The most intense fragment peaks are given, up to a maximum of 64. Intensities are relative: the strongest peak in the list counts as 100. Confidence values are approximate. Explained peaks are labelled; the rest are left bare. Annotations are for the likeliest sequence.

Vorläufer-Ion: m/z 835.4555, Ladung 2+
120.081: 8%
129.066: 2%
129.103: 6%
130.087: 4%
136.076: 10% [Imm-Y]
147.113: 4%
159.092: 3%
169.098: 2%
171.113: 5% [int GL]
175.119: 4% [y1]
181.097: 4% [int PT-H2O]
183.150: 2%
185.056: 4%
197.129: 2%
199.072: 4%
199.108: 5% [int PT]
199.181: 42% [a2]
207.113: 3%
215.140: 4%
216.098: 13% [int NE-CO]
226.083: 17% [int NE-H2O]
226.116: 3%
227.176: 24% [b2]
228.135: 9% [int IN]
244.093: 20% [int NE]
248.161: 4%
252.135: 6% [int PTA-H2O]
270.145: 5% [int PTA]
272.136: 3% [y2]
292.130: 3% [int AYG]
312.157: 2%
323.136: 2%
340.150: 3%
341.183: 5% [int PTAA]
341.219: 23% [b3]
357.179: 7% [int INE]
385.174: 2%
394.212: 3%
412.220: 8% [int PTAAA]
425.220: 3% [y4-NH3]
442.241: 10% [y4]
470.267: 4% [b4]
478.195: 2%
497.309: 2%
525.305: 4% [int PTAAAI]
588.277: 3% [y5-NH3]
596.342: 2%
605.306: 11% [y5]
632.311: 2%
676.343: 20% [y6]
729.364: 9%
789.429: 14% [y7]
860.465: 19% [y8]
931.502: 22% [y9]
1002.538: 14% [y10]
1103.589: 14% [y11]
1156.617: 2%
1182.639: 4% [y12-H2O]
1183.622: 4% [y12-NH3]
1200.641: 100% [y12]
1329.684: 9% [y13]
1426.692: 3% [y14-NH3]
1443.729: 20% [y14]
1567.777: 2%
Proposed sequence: IINEPTAAAIAYGLD[Dehydrated]R
Chance of being right: 90%
Could also be: none in contention
PTMs: dehydration on D15 | Chemical formula: C75H120N20O23 | Mass error: +7.7 ppm | Share of listed intensity explained: 85% | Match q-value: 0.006 | Observed mass: 1668.896 Da

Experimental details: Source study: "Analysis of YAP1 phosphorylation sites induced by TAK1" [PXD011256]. The sample material stems from Homo sapiens. Sample conditions: strain: HEK293T; material: cells; genotype: Flag-YAP with HA-TAK1 overexpression; extract: anti-Flag immunoprecipitate (YAP). Digestion: trypsin. Note that the data were acquired on LTQ Orbitrap Elite with HCD fragmentation.